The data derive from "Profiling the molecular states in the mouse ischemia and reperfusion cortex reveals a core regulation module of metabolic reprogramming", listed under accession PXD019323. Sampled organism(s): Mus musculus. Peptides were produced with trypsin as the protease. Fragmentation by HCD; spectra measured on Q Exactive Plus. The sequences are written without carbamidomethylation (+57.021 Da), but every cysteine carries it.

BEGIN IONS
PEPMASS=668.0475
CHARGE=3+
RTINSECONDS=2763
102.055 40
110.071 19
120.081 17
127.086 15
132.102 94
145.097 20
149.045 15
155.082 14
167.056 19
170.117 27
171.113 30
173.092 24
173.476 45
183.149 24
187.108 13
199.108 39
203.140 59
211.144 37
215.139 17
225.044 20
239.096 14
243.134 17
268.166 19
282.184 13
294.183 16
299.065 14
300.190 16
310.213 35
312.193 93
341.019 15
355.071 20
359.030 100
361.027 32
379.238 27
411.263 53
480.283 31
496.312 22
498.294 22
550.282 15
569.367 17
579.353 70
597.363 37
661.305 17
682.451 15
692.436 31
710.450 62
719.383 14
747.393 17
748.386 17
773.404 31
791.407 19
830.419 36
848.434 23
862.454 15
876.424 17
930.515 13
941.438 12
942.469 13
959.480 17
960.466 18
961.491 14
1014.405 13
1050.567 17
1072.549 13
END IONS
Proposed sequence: TPLVSVLLEGPPHSGK[hydroxyisobutyryl]TAL, fairly high, 90%
Calculated monoisotopic mass: 2001.1146 Da; Explained intensity: 48%; Bonds covered: 9 of 18; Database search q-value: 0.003; Neutral mass: 2001.121 Da; Peptide ends: one end was not made by the enzyme; Stretches of unproven order: T1-P2, L8-E9, G10-T17
Ion assignments: 102.055 imm E; 110.071 imm H; 132.102 y1; 171.113 a2; 199.108 b2; 203.140 y2; 282.184 LVS-H2O internal; 294.183 b3-H2O; 300.190 LVS internal; 310.213 PLV internal; 312.193 b3; 411.263 b4; 480.283 b5-H2O; 496.312 PLVSV internal; 498.294 b5; 569.367 a6; 579.353 b6-H2O; 597.363 b6; 682.451 a7; 692.436 b7-H2O; 710.450 b7; 1050.567 y10